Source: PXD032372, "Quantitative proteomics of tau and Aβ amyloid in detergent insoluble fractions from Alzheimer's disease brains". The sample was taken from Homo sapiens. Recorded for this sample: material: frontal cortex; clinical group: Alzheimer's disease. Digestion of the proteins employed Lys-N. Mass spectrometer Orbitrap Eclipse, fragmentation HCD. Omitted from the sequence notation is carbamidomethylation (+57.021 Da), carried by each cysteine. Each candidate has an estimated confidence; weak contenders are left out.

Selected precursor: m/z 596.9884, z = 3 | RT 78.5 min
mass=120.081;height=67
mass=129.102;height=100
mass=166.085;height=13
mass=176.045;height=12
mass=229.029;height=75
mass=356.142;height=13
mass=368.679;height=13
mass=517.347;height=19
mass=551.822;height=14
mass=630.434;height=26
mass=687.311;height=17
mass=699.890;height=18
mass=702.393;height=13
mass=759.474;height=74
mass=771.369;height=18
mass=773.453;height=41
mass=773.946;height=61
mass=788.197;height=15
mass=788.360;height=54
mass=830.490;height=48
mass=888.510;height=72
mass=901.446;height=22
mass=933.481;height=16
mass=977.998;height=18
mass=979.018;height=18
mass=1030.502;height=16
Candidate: KEQWDTIEELIRKT (confidence 99%)
Formula: C79H129N21O26; Monoisotopic mass: 1787.9418 Da; Precursor mass error: +0.9 ppm; Bond coverage: 7 of 13; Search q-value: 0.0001; Organism: Homo sapiens; Observed mass: 1787.943 Da; Order not fixed by the main ion series: K1-Q3, W4-D5, I11-T14
Ions assigned:
mz,ion
517.347,y4
551.822,y9++
630.434,y5
687.311,b5
702.393,y11++
759.474,y6
788.360,b6
888.510,y7
901.446,b7
1030.502,b8